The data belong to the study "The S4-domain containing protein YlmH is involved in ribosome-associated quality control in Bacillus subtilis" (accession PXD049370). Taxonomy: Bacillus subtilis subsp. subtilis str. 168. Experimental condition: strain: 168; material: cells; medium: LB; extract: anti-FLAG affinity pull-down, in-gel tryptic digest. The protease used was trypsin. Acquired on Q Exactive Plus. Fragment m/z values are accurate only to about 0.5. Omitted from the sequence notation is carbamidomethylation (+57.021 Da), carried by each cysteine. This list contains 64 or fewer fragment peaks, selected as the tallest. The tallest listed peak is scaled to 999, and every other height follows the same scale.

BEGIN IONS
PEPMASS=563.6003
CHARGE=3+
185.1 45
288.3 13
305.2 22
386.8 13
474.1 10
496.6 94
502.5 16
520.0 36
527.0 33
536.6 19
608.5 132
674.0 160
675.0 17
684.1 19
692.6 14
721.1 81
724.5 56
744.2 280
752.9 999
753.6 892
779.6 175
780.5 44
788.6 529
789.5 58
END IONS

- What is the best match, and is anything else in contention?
  IAGTMYM(ox)DEIKDASK [strong, 95%]

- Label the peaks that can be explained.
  {"305.2": "y3+ +ASK", "527.0": "y9++", "608.5": "y10++ +Y", "674.0": "y11++ +M", "724.5": "y12++ +T", "752.9": "y13++ +G", "788.6": "y14++ +A", "185.1": "b2+ +IA", "779.6": "y14-H2O++", "520.0": "y14-H2O+++", "496.6": "y13-H2O+++ or y13-NH3+++", "744.2": "y13-H2O++ or y13-NH3++"}